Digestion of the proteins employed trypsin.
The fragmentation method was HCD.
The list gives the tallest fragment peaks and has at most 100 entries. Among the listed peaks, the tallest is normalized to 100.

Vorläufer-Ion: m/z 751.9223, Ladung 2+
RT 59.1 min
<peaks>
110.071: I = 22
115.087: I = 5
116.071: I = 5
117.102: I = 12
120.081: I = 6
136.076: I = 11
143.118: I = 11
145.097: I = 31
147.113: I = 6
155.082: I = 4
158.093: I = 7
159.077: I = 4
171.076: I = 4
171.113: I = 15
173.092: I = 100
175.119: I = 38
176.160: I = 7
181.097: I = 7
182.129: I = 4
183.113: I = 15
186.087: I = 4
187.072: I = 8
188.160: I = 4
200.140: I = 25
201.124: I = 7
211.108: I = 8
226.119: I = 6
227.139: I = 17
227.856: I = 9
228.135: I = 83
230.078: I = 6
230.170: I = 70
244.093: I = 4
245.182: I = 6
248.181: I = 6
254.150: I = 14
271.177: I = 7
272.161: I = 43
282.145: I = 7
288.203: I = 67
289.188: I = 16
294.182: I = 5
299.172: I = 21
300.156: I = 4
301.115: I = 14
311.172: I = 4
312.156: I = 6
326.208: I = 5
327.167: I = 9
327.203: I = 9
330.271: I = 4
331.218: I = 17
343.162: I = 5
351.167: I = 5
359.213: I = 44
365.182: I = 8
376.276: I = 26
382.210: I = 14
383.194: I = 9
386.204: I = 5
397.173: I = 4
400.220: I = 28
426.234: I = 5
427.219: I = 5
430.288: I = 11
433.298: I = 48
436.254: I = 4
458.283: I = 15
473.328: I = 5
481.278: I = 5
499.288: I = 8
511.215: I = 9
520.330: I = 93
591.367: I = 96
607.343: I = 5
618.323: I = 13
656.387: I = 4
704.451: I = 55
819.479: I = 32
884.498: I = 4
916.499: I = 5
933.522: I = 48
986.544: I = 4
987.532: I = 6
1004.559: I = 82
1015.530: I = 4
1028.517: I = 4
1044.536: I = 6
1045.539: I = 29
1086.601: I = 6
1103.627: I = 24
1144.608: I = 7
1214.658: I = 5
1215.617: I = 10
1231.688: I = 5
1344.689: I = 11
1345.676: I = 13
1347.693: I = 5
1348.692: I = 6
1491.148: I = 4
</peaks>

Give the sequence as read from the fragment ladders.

Charge 2+ and m/z 751.9223 put the neutral mass of the precursor at 1501.830 Da.

We read the y series from the C-terminus, starting from water plus a proton (19.018):
y1 376.276: +357.258 = K(+229.16)
y2 433.298: +57.022 = G
y3 520.330: +87.032 = S
y4 591.367: +71.037 = A
y5 704.451: +113.084 = L/I
y6 819.479: +115.028 = D
y7 933.522: +114.043 = N
y8 1004.559: +71.037 = A
y9 1103.627: +99.068 = V
y10 1231.688: +128.061 = Q
Delta (MH+ - last y): 271.15 = unidentified residues

b series (read from the N-terminus; start 1.007, a proton):
b2 173.092: +172.085 = tentatively A + T, order unknown
b3 272.161: +99.069 = V
b4 400.220: +128.059 = Q
b5 499.288: +99.068 = V

The steps fix [gap 172.085]VQVANDLASGK[TMT6plex], where a mass stands for residues that they leave open. Leu and Ile weigh the same, so both are written L.

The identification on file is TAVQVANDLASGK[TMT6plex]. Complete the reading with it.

TA weighs 172.085, for the gap of 172.085.
The peptide's calculated mass is 1501.830 Da.

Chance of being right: 99%
Matched peaks: y1 376.276, y2 433.298, y3 520.330, y4 591.367, y5 704.451, y6 819.479, y7 933.522, y8 1004.559, y9 1103.627, y10 1231.688, b2 173.092, b3 272.161, b4 400.220, b5 499.288, y7-NH3 916.499, y8-H2O 986.544, y8-NH3 987.532, y9-NH3 1086.601, y10-NH3 1214.658, y10-H2O^2 607.343, b2-H2O 155.082, b3-H2O 254.150, b4-H2O 382.210, b4-NH3 383.194, b5-H2O 481.278, a2 145.097, internal AV-CO 143.118, internal AN-CO 158.093, internal AS 159.077, internal AV 171.113, internal AN 186.087, internal VQ-CO 200.140, internal VQ 228.135, internal ND 230.078, internal AVQ 299.172, internal DLA 300.156, internal AND 301.115, internal VQV 327.203, internal NDL 343.162, tag ion 230.170